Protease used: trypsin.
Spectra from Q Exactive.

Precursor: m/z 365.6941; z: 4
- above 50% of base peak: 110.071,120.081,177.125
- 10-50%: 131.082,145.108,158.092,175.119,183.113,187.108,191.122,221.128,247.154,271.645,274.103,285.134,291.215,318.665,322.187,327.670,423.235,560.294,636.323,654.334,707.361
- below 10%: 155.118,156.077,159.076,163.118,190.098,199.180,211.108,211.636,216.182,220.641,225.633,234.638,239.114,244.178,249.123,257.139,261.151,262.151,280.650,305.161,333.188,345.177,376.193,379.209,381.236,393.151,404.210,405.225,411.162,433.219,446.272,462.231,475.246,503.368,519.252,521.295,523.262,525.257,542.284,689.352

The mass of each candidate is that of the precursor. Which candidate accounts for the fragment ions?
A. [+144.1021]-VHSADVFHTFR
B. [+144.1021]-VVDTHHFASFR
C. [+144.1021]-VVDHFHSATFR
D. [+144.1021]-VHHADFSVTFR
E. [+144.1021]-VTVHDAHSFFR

A
The number of matched b and y ions is 12 for A, 3 for B, 5 for C, 6 for D and 3 for E.

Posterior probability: 0.99
Interpreted peaks: 110.071 is imm H, 120.081 is imm F, 131.082 is int(SA-28), 145.108 is whole tag, 158.092 is y1-17, 159.076 is int(SA), 175.119 is y1, 191.122 is b2^2+, 216.182 is a1, 221.128 is int(TF-28), 225.633 is b3-18^2+, 234.638 is b3^2+, 239.114 is int(HT), 244.178 is b1, 249.123 is int(TF), 257.139 is int(FH-28), 261.151 is b4-18^2+, 271.645 is y4-18^2+, 274.103 is int(SAD), 280.650 is y4^2+, 285.134 is int(FH), 305.161 is y2-17, 318.665 is b5-18^2+, 322.187 is y2, 327.670 is b5^2+, 345.177 is y5-18^2+, 381.236 is b2, 405.225 is y3-18, 411.162 is int(HSAD), 423.235 is y3, 521.295 is b4-18, 542.284 is y4-18, 560.294 is y4, 636.323 is b5-18, 654.334 is b5, 689.352 is y5-18, 707.361 is y5